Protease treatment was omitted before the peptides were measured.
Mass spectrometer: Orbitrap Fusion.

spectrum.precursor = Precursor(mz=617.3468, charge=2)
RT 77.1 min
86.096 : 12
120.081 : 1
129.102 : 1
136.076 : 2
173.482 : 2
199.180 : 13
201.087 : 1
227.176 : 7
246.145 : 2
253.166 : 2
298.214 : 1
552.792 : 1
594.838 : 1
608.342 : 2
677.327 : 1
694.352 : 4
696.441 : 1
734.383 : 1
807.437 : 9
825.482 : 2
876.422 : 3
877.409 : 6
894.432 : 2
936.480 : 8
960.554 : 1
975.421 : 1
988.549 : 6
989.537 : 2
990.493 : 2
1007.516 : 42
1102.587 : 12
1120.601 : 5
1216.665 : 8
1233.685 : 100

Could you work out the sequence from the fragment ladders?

A neutral mass of 1232.679 Da follows from the precursor at m/z 617.3468 with charge 2+.

y series, read from the C-terminus, beginning at water plus a proton (19.018):
y2 246.145: +227.127 = a gap that fits A + R, or L/I + N, or Q + V (order open)
y ion 694.352: +448.207 = a gap (residues unknown)
y ion 807.437: +113.085 = L/I
y ion 936.480: +129.043 = E
y ion 1007.516: +71.036 = A
y ion 1120.601: +113.085 = L/I
MH+ exceeds the last y ion by 113.09, corresponding to L/I

In the b series, reading runs from the N-terminus and begins at a proton (1.007):
b2 227.176: +226.169 = possibly L/I + L/I
b3 298.214: +71.038 = A
b ion 696.441: +398.227 = a gap (residues unknown)
b ion 825.482: +129.041 = E
b ion 988.549: +163.067 = Y
b ion 1102.587: +114.038 = N
Last b -> MH+ - H2O (whole peptide): 113.09 = L/I

Given the precursor mass, the b ion at 696.441 and the y ion at 694.352 break bonds that are 156.10 apart: R

LLAELREYNL, calculated mass 1232.676 Da, is the peptide that was matched. The mass differences alone cannot distinguish L from I.

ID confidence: 99%
Fragment annotation: y2 at 246.145, y5 at 694.352, y6 at 807.437, y7 at 936.480, y8 at 1007.516, y9 at 1120.601, b2 at 227.176, b3 at 298.214, b6 at 696.441, b7 at 825.482, b8 at 988.549, b9 at 1102.587, y5-NH3 at 677.327, y8-NH3 at 990.493, a2 at 199.180, a8 at 960.554, prec-H2O^2+ at 608.342, prec at 1233.685, int. AE at 201.087, immonium L/I at 86.096, immonium Y at 136.076